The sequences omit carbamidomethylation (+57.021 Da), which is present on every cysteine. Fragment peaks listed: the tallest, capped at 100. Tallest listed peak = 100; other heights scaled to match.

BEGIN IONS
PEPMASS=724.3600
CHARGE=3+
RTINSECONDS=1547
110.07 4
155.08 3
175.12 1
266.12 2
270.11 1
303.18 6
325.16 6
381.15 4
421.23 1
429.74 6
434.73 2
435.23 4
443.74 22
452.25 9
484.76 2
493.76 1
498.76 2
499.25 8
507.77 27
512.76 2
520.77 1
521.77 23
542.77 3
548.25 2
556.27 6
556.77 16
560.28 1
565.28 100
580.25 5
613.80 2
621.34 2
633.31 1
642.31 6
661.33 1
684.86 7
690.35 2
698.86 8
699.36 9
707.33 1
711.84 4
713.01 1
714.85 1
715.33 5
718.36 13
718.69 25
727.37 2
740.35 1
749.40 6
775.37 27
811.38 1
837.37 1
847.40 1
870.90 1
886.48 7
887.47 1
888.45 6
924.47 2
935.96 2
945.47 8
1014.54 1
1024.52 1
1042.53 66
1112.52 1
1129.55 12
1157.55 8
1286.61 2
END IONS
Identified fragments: 565.28 [b10²⁺], 1042.53 [y11], 507.77 [b9²⁺], 775.37 [y8], 718.69 [precursor-NH3³⁺], 521.77 [y11²⁺], 443.74 [b8²⁺], 556.77 [b10-NH3²⁺], 718.36 [y7], 1129.55 [b10], 699.36 [b13²⁺ M+1], 945.47 [y10], 499.25 [b9-NH3²⁺], 1157.55 [y12], 698.86 [b13²⁺], 642.31 [b12²⁺], 749.40 [b7], 556.27 [b10-H2O²⁺], 325.16 [b3], 303.18 [y3], 888.45 [y9], 711.84 [y14²⁺], 110.07 [immonium H], 155.08 [int. PG], 621.34 [b6], 727.37 [b14²⁺], 498.76 [b9-H2O²⁺], 613.80 [b11²⁺], 690.35 [b13-NH3²⁺], 434.73 [b8-H2O²⁺], 512.76 [y11-H2O²⁺], 266.12 [int. QH], 661.33 [y6], 811.38 [y16²⁺], 175.12 [y1], 1112.52 [b10-NH3], 633.31 [b12-H2O²⁺], 560.28 [y5], 270.11 [int. DPG], 1024.52 [y11-H2O]
Sequence: (-17.03)-QGRPKAQHQDPGLGGTQEGAR (0.99)
Mods: cyclisation to pyroglutamate on the N-terminus; Molecular formula: C89H143N33O31; Calculated monoisotopic mass: 2170.0628 Da; Mass error: -2.1 ppm; Intensity explained: 86%; Bonds covered: 15 of 20; From protein: DnaJ homolog subfamily B member 2 (DNAJB2, P25686); Observed mass: 2170.058 Da

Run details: Organism: Homo sapiens. Proteins were cut into peptides with trypsin. The peptide ions were fragmented by HCD.